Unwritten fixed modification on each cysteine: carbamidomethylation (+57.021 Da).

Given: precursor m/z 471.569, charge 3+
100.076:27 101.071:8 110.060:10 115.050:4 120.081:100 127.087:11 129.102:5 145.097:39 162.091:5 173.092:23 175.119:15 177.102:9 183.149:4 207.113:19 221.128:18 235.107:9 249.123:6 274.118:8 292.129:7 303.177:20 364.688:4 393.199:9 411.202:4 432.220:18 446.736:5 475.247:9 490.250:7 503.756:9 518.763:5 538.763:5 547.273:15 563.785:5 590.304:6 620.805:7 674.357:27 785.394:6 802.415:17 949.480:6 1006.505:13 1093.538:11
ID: ATFSGFQK[GG]EQR [0.99]
Mods: a diglycine remnant of ubiquitin on K8 | Molecular formula: C61H93N19O20 | Calculated mass: 1411.6844 Da | Share of listed intensity explained: 79% | Protein: Protein C-ets-2 (Ets2, P15037) | Protein's organism: Mus musculus | Residues whose order the peaks leave open: A1-T2
Fragment matches: Imm-Q at 101.071; Imm-F at 120.081; a2 at 145.097; b2 at 173.092; y1 at 175.119; internal FS-28 at 207.113; internal TF-28 at 221.128; internal FS at 235.107; internal TF at 249.123; internal FSG-18 at 274.118; internal FSG at 292.129; y2 at 303.177; y5-17^2+ at 393.199; y3 at 432.220; y6^2+ at 475.247; y7^2+ at 503.756; y8-17^2+ at 538.763; y8^2+ at 547.273; y9^2+ at 620.805; y4 at 674.357; y5-17 at 785.394; y5 at 802.415; y6 at 949.480; y7 at 1006.505; y8 at 1093.538

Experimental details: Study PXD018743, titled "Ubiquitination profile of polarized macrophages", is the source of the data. The biological source of the sample is Mus musculus. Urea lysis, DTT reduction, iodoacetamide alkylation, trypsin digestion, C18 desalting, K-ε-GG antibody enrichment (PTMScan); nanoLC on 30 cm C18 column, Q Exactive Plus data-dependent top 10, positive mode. Recorded for this sample: material: macrophages; treatment: lipopolysaccharide; extract: K-ε-GG ubiquitin remnant peptide enrichment. The proteins underwent trypsin digestion. Spectra were acquired by HCD fragmentation.